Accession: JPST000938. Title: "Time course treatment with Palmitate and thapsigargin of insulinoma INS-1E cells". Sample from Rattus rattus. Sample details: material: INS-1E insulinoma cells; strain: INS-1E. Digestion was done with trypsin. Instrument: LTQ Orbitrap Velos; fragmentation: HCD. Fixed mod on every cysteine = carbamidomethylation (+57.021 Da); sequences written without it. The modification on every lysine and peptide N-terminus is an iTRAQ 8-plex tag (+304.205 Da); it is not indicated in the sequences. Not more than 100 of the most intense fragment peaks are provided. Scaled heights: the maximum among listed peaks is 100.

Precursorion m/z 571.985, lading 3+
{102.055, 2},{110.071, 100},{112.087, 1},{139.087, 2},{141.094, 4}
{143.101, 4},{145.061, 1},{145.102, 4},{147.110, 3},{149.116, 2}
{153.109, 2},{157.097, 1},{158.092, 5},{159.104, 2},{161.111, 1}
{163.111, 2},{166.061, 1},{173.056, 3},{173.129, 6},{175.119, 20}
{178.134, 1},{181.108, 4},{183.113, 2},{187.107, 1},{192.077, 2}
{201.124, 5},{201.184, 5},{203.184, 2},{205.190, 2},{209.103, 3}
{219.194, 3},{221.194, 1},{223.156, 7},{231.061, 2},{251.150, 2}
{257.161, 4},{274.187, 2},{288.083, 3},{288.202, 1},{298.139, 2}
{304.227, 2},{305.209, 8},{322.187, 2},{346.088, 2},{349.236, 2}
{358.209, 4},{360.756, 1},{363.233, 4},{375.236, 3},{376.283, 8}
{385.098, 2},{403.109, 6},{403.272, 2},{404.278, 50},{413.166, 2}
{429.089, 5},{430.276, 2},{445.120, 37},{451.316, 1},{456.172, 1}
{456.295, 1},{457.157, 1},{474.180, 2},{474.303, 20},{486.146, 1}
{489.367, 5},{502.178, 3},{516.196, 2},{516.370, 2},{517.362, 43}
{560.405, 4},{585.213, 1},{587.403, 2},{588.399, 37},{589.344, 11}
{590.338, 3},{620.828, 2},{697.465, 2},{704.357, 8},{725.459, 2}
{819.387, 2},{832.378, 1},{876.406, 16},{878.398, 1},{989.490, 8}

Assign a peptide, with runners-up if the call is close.
VLAHIGDDDVTVR - confident

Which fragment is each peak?
175.12 [y1] | 274.19 [y2] | 375.24 [y3] | 474.30 [y4] | 704.36 [y6] | 819.39 [y7] | 876.41 [y8] | 989.49 [y9] | 404.28 [b1] | 517.36 [b2] | 588.40 [b3] | 725.46 [b4] | 363.23 [b4^2] | 620.83 [b9^2] | 158.09 [y1-17] | 257.16 [y2-17] | 358.21 [y3-17] | 456.30 [y4-18] | 376.28 [a1] | 489.37 [a2] | 560.41 [a3] | 697.47 [a4] | 145.06 [int GD-28] | 173.06 [int GD] | 173.13 [int VT-28] | 181.11 [int AH-28] | 183.11 [int VT-18] | 201.12 [int VT] | 209.10 [int AH] | 223.16 [int HI-28] | 231.06 [int DD] | 251.15 [int HI] | 288.08 [int GDD] | 322.19 [int LAH] | 346.09 [int DDD] | 403.11 [int GDDD] | 110.07 [imm H] | 112.09 [imm R-17] | 305.21 [whole tag]

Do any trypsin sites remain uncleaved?
Count: 0.

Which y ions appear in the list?
y1, y2, y3, y4, y6, y7, y8 and y9.